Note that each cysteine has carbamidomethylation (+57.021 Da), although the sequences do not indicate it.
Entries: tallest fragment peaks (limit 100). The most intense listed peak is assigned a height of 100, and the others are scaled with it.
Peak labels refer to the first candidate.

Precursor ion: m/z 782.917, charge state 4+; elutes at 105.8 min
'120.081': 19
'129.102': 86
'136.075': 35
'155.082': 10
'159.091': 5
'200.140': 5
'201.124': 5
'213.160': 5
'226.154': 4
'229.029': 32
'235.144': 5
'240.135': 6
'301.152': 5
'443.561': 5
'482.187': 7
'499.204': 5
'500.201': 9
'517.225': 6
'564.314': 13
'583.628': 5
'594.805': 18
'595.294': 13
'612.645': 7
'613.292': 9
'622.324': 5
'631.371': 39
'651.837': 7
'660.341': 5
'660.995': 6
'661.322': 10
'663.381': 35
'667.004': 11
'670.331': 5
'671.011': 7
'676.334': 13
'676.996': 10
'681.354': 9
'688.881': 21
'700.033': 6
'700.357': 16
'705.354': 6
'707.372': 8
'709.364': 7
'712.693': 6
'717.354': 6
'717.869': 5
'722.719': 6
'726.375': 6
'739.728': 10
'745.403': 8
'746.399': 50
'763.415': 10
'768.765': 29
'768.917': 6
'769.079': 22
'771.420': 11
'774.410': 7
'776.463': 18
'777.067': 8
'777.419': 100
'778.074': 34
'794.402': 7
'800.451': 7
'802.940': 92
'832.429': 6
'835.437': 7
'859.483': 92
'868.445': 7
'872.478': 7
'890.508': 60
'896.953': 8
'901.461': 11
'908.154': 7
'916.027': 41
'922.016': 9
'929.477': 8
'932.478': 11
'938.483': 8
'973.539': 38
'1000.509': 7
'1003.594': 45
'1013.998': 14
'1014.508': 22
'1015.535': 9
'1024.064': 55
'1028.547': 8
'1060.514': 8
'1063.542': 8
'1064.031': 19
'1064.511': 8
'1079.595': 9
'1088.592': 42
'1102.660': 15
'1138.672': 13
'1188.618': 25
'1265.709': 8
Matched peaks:
564.31,y4
663.38,y5 +V
776.46,y6 +I
890.51,y7 +N
1003.59,y8 +L
1102.66,y9 +V
1265.71,y10 +Y
1028.55,y17++
1188.62,b10
594.81,b10++
707.37,b12++ +PK
832.43,b14++ +SY
896.95,b15++ +E
932.48,b16++ +A
1014.00,b17++ +Y
676.33,b17+++
1063.54,b18++ +V
709.36,b18+++
120.08,F immonium
136.08,Y immonium
1014.51,b17++ M+1
Sequence: KTEISFRPNDPKSYEAYVLNIVRFLE
Match probability: 90%
Modifications: none | Formula: C144H222N36O42 | Calculated monoisotopic mass: 3127.6342 Da | Intensity explained: 24% | Cleavages seen: 12 of 25 | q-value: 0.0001 | From protein: Sodium/potassium-transporting ATPase subunit beta-1 (ATP1B1, P05026) | Measured neutral mass: 3127.639 Da | Residues whose order the peaks leave open: K1-N9, P11-K12, S13-Y14, R23-E26

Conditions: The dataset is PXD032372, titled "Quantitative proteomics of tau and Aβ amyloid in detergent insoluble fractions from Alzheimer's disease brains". In terms of species, the sample is from Homo sapiens. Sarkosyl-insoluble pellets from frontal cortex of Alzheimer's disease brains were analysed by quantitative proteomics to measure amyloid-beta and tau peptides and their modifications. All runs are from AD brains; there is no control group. Recorded for this sample: material: frontal cortex; clinical group: Alzheimer's disease. The peptides result from digestion with Lys-N. Spectra were acquired by HCD fragmentation; the instrument was Orbitrap Eclipse.